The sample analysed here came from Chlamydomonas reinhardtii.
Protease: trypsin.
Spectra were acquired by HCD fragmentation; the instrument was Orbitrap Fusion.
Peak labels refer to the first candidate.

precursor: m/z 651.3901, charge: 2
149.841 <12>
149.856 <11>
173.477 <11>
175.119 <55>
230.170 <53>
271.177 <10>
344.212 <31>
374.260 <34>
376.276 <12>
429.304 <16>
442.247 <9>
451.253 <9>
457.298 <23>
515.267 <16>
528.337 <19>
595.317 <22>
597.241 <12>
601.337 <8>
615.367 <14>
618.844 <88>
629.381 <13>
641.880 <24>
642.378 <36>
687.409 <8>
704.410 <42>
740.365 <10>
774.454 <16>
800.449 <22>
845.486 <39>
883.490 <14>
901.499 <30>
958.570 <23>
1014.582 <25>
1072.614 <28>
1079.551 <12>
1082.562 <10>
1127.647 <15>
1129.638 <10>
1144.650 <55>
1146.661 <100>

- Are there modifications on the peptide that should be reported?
  Modified: yes (a TMT 6/10/11-plex tag on the N-terminus).

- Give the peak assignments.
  [(175.119, "y1 +R"), (687.409, "y6"), (774.454, "y7 +S"), (845.486, "y8 +A"), (958.570, "y9 +I"), (344.212, "b1 +[+229.1629]-N"), (457.298, "b2 +I"), (528.337, "b3 +A"), (615.367, "b4 +S"), (800.449, "b6 +GQ"), (901.499, "b7 +T"), (1014.582, "b8 +L"), (1127.647, "b9 +L"), (271.177, "y2-NH3"), (883.490, "b7-H2O"), (429.304, "a2"), (642.378, "precursor-H2O++"), (230.170, "tag ion")]

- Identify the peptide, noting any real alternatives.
  [+229.1629]-NIASGQTLLR [secure]